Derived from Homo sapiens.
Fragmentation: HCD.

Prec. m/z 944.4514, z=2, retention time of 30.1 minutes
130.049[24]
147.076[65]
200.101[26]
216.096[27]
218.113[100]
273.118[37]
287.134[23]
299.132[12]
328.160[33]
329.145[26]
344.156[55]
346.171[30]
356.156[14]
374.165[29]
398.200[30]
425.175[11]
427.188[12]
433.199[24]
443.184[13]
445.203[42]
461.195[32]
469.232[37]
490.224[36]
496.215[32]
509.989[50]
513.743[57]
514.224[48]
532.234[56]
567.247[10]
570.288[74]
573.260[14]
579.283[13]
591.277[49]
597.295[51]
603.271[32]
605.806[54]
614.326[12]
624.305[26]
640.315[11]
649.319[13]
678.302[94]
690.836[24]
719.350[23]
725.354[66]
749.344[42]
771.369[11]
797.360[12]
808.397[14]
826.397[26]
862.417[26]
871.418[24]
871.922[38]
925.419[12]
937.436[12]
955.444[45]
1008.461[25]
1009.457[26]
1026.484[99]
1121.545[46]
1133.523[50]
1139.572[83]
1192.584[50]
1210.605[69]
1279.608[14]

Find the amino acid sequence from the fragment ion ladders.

The precursor at m/z 944.4514 with charge 2+ has a neutral mass of 1886.888 Da.

From the C-terminus, the y series, with water plus one proton (19.018) as its origin:
y1 147.076: +128.058 = Q
y2 218.113: +71.037 = A
y3 346.171: +128.058 = Q
y4 433.199: +87.028 = S
y5 490.224: +57.025 = G
y6 591.277: +101.053 = T
y7 678.302: +87.025 = S
y8 749.344: +71.042 = A
y9 862.417: +113.073 = L/I
From the last y ion to the intact peptide (MH+): 1025.48 = residues left unassigned

b-ion series, N-terminus onward, starting at 1.007 (a proton):
b(n) 398.200: +397.193 = residues left unassigned
b(n) 469.232: +71.032 = A
b(n) 597.295: +128.063 = Q
b(n) 725.354: +128.059 = Q
b(n) 826.397: +101.043 = T
b(n) 955.444: +129.047 = E
b(n) 1026.484: +71.040 = A
b(n) 1139.572: +113.088 = L/I
b(n) 1210.605: +71.033 = A

That gives <gap 397.193>AQQTEALASTGSQAQ; these steps do not settle the rest. Leu and Ile weigh the same, so both are written L.

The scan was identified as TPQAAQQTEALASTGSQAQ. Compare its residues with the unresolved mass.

The gap of 397.193 is TPQA, calculated 397.196.
The peptide's calculated mass is 1886.897 Da.

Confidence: confident
Labelled peaks:
130.049 y1-17
147.076 y1
200.101 y2-18
216.096 internal SQ
218.113 y2
273.118 internal GSQ
287.134 internal SQA
328.160 y3-18
329.145 y3-17
344.156 internal GSQA
346.171 y3
374.165 internal TGSQ
398.200 b4
433.199 y4
469.232 b5
490.224 y5
573.260 y6-18
579.283 b6-18
591.277 y6
597.295 b6
624.305 internal PQAAQQ
678.302 y7
725.354 b7
749.344 y8
808.397 b8-18
826.397 b8
862.417 y9
937.436 b9-18
955.444 b9
1008.461 b10-18
1009.457 b10-17
1026.484 b10
1121.545 b11-18
1139.572 b11
1192.584 b12-18
1210.605 b12
1279.608 b13-18